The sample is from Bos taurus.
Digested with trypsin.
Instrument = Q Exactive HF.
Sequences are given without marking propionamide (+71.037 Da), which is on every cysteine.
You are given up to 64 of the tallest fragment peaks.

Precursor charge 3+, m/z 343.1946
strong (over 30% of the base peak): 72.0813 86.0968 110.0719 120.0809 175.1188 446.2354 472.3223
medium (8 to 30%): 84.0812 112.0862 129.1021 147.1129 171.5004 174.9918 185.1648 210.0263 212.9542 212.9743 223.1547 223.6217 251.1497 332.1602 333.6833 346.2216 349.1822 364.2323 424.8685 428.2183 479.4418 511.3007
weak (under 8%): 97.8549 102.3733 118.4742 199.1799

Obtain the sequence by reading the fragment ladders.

The precursor appears at m/z 343.1946 with charge 3+; its neutral mass is 1026.562 Da.

The y ladder begins at 19.018 (water plus a proton) and is read from the C-terminus:
y1 175.1188: +156.1010 = R
y ion 349.1822: +174.0634 = tentatively C(+71.04), or S + S
y ion 446.2354: +97.0532 = P
Last y ion to MH+: 581.33 = a stretch that the mass alone does not identify

b ions read from the N-terminal end; the starting point is a proton (1.007):
b2 251.1497: +250.1424 = maybe H + L/I; order not shown
b3 364.2323: +113.0826 = L/I
b4 511.3007: +147.0684 = F

From b 511.3007, y 446.2354 and the neutral mass: 71.04 = A

The steps fix <250.1424>LFAP<174.0634>R, where a mass stands for residues that they leave open. L = Leu or Ile.

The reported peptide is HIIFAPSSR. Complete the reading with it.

250.1424 Da is HI, whose residues add up to 250.143.
174.0634 Da is SS, whose residues add up to 174.064.
Calculated mass 1026.561 Da; observed 1026.562 Da.

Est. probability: 99%
Marked peaks: 175.12 [y1]; 349.18 [y3]; 446.24 [y4]; 223.62 [y4^2]; 251.15 [b2]; 364.23 [b3]; 511.30 [b4]; 346.22 [b3-H2O]; 223.15 [a2]; 86.10 [immonium L/I]; 110.07 [immonium H]; 112.09 [immonium R-NH3]; 120.08 [immonium F]